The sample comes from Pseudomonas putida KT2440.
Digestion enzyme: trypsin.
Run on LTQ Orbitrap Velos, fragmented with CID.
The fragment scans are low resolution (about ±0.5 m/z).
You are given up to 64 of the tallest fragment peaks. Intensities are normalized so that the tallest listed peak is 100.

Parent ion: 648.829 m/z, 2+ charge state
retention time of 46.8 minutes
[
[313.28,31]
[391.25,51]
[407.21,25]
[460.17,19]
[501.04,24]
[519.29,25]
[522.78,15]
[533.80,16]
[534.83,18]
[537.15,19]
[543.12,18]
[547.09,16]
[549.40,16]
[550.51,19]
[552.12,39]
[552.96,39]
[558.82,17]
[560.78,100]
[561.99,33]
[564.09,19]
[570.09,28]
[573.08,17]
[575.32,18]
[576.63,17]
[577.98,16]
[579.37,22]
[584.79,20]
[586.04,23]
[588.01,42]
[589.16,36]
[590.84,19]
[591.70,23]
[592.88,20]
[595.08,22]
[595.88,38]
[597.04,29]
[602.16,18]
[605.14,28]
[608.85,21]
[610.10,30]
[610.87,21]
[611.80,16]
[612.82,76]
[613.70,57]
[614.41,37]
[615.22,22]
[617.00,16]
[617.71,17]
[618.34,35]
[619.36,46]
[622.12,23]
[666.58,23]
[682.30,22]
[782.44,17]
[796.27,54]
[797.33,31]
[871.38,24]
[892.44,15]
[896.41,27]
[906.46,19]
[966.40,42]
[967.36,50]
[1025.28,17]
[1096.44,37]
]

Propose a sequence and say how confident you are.
ASTAGINYQPFK
Chance of being right: 99%
Next best: none

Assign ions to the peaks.
y3 +PFK	391.25
y4 +Q	519.29
y5 +Y	682.30
y6 +N	796.27
y8 +GI	966.40
b9	906.46
y7-NH3	892.44
b6 or y4-H2O	501.04
y6 iso1	797.33

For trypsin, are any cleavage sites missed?
Zero.

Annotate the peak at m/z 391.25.
mz=391.25; ion=y3; description=the last 3 residues (PFK), charge 1+

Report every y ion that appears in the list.
y3, y4, y5, y6 and y8.